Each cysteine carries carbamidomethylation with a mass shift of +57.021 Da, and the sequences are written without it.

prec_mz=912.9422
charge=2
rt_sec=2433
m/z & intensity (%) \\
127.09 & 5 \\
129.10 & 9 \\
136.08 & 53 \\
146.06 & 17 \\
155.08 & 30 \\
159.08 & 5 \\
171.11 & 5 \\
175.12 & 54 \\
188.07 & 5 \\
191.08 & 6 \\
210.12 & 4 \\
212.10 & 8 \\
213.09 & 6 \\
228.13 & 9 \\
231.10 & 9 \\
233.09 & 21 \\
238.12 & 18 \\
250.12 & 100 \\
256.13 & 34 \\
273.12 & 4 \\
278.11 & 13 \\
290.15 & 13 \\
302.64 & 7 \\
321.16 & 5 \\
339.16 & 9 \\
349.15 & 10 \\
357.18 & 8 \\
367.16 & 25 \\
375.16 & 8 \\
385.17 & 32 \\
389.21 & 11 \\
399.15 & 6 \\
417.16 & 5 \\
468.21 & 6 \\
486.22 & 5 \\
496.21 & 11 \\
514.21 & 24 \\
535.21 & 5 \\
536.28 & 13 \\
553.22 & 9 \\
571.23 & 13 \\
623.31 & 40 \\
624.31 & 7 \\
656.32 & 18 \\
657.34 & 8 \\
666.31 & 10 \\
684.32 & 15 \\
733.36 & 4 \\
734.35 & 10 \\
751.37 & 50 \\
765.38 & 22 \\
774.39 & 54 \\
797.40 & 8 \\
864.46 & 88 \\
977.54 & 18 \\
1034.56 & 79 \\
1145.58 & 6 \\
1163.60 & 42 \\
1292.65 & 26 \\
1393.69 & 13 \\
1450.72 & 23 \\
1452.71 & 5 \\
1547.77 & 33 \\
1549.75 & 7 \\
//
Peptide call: NYPGTEEGIIQSFVDR (prob. 0.99)
Elemental formula: C80H121N21O28
Theoretical neutral mass: 1823.8690 Da
Intensity explained: 78%
Organism: Echinococcus multilocularis
Neutral mass: 1823.870 Da
Labelled peaks: {"PG-CO internal": 127.09, "imm. Y": 136.08, "PG internal": 155.08, "GT internal": 159.08, "GI internal": 171.11, "y1": 175.12, "TE-H2O internal": 213.09, "TE internal": 231.10, "PGT-H2O internal": 238.12, "a2": 250.12, "PGT internal": 256.13, "y2-NH3": 273.12, "b2": 278.11, "y2": 290.15, "b3": 375.16, "PGTE internal": 385.17, "y3": 389.21, "GTEE internal": 417.16, "PGTEE internal": 514.21, "y4": 536.28, "PGTEEG internal": 571.23, "y5": 623.31, "y6-H2O": 733.36, "y6-NH3": 734.35, "y6": 751.37, "y14-H2O++": 765.38, "y14++": 774.39, "y7": 864.46, "y8": 977.54, "y9": 1034.56, "y10": 1163.60, "y11": 1292.65, "y12": 1393.69, "y13": 1450.72, "y14": 1547.77}

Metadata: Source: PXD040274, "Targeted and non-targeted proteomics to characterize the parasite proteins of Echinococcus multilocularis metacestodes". Sample organism: Echinococcus multilocularis. Vesicle tissue lysed in 8 M urea, reduced, alkylated, short SDS-PAGE, lane cut into five slices, in-gel trypsin digestion; nanoLC C18 40-min gradient on Q Exactive, data-dependent top-10 label-free acquisition. Conditions of this sample: material: metacestode vesicle tissue; method: nanoLC C18, Q Exactive, data-dependent label-free. Protein cleavage by trypsin. MS2 fragmentation method: HCD.